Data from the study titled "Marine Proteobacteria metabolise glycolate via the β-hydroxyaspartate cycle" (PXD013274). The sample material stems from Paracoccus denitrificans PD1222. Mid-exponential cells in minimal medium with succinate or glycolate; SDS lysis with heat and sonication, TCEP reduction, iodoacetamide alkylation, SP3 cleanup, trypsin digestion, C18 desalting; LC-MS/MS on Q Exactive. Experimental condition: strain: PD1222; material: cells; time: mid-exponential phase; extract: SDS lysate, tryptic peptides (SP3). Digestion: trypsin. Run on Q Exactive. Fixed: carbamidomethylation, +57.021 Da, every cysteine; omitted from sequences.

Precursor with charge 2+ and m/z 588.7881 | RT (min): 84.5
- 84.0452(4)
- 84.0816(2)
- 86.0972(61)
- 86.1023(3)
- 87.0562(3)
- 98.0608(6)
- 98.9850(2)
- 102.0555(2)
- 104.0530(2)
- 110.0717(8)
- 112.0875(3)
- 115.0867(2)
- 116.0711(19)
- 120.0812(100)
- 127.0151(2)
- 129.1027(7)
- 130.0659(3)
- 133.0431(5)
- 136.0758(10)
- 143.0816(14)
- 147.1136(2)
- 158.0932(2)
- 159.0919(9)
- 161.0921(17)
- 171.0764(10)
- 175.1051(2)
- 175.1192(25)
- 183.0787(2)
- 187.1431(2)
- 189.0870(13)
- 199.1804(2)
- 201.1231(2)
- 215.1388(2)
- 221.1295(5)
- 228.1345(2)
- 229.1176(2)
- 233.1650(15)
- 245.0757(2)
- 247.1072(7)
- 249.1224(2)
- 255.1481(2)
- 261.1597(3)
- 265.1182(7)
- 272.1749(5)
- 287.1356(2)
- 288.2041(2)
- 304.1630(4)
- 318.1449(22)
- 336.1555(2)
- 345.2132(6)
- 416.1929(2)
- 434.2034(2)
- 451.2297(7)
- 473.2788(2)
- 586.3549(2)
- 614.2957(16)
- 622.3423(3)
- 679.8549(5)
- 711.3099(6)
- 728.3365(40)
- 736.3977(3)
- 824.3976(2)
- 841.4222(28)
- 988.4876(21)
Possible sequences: {"STFLNYFER": "confident, 99%"}
Cleavages seen: 7 of 8
Protein: Alanine--tRNA ligase (alaS, A1AZL6)
Position in protein: 9-17
Order not fixed by the main ion series: S1-T2
Peak annotations: 120.0812 [imm(F)] | 86.0972 [imm(L/I)] | 728.3365 [y5+] | 841.4222 [y6+] | 175.1192 [y1+] | 318.1449 [b3-H2O+] | 988.4876 [y7+] | 161.0921 [a2+] | 614.2957 [y4+] | 233.1650 [internal FL-CO] | 189.0870 [b2+] | 136.0758 [imm(Y)] | 171.0764 [b2-H2O+] | 451.2297 [y3+] | 711.3099 [y5-NH3+] | 221.1295 [internal TF-CO] | 84.0452 [imm(E-H2O)] | 304.1630 [y2+] | 112.0875 [imm(R-NH3)] | 261.1597 [internal FL] | 87.0562 [imm(N)] | 249.1224 [internal TF] | 336.1555 [b3+] | 102.0555 [imm(E)] | 228.1345 [internal LN] | 158.0932 [y1-NH3+] | 434.2034 [y3-NH3+] | 824.3976 [y6-NH3+] | 287.1356 [y2-NH3+]